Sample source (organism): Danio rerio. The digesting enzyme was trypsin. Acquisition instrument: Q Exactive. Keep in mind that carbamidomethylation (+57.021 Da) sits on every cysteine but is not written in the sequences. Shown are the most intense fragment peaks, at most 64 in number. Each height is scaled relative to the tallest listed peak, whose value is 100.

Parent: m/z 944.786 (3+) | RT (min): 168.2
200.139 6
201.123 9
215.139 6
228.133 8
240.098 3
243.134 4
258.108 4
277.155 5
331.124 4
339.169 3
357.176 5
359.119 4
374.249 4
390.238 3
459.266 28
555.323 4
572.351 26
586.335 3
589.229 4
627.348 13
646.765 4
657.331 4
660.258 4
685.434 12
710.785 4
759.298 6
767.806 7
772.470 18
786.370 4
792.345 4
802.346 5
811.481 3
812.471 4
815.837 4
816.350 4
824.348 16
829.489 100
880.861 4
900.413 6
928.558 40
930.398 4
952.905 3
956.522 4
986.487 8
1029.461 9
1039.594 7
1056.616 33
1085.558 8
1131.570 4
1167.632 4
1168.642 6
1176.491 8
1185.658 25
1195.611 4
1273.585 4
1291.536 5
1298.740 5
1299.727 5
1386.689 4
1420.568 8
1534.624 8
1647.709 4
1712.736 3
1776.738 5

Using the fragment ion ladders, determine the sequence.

At charge 3+, a precursor m/z of 944.786 gives a neutral mass of 2831.336 Da.

Series: y; read from: C-terminus; start: water plus a proton (19.018):
y? 459.266: +440.248 = a gap, left open
y? 572.351: +113.085 = L/I
y? 685.434: +113.083 = L/I
y? 772.470: +87.036 = S
y? 829.489: +57.019 = G
y? 928.558: +99.069 = V
y? 1056.616: +128.058 = Q
y? 1185.658: +129.042 = E
y? 1298.740: +113.082 = L/I
Spacing between the final y ion and MH+: 1533.60 = a gap, left open

We read the b series from the N-terminus, starting from a proton (1.007):
b2 201.123: +200.116 = a gap (could be L/I + S, or T + V, in either order)
b? 657.331: +456.208 = a gap, left open
b? 786.370: +129.039 = E
b? 900.413: +114.043 = N
b? 1029.461: +129.048 = E
b? 1176.491: +147.030 = M(+15.99)
b? 1291.536: +115.045 = D
b? 1420.568: +129.032 = E
b? 1534.624: +114.056 = N
b? 1647.709: +113.085 = L/I
b? 1776.738: +129.029 = E

Putting the steps together: <gap 200.116><gap 456.208>ENEM(ox)DENLEQVGSLL<gap 440.248>. This is not a full sequence. Read L as L or I.

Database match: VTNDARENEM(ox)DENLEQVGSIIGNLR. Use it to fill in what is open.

The gap of 200.116 is VT, calculated 200.116.
The gap of 456.208 is NDAR, calculated 456.208.
The gap of 440.248 is GNLR, calculated 440.250.
The whole peptide comes to 2831.336 Da, against 2831.336 measured.

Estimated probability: 0.99
Explained peaks:
829.489,y8
928.558,y9
1056.616,y10
459.266,y4
572.351,y5
1185.658,y11
772.470,y7
824.348,b14^2
685.434,y6
1029.461,b9
201.123,b2
1534.624,b13
1420.568,b12
1176.491,b10
228.133,internal-NL
767.806,b13^2
1039.594,y10-NH3
900.413,b8
200.139,internal-NL-CO
1168.642,y11-NH3
759.298,b13-NH3^2
215.139,internal-LE-CO
1298.740,y12
1776.738,b15
1291.536,b11
357.176,internal-ENL
812.471,y8-NH3
657.331,b6
1647.709,b14
786.370,b7
359.119,internal-DEN
710.785,b12^2
331.124,internal-TND
258.108,internal-EQ
243.134,internal-LE
815.837,b14-NH3^2
555.323,y5-NH3
1712.736,b15-CH4SO
811.481,y8-H2O
240.098,internal-EQ-H2O
339.169,internal-ENL-H2O
952.905,b16^2